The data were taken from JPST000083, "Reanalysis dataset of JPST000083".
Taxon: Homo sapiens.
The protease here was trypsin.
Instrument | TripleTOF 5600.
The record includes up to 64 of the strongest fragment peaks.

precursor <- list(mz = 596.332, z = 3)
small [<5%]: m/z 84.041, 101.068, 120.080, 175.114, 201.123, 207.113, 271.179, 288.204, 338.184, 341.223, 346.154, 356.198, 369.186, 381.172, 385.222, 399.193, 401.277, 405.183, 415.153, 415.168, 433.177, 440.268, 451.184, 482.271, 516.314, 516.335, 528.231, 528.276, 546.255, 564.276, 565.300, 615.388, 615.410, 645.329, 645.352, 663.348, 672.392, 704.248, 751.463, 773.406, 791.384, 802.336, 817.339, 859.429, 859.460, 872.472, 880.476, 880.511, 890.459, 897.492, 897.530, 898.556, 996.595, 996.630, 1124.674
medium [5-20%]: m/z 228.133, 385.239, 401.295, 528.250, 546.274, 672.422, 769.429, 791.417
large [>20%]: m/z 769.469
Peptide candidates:
- ESFSLVQVQPGVDIIR - 99%
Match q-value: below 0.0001
From protein: Large proline-rich protein BAG6 (BAG6, P46379)
Organism: Homo sapiens
Fragment annotation:
* 120.080 = immonium F
* 201.123 = int. SL
* 271.179 = y2-NH3
* 288.204 = y2
* 341.223 = int. LVQ
* 356.198 = int. QVQ
* 385.239 = y7++
* 401.295 = y3
* 433.177 = b4-H2O
* 440.268 = y8-H2O++
* 451.184 = b4
* 516.314 = y4
* 546.255 = b5-H2O
* 564.276 = b5
* 615.388 = y5
* 645.329 = b6-H2O
* 663.348 = b6
* 672.392 = y6
* 751.463 = y7-H2O
* 769.469 = y7
* 791.384 = b7
* 872.472 = b8-H2O
* 880.476 = y8-NH3
* 890.459 = b8
* 897.530 = y8
* 996.595 = y9
* 1124.674 = y10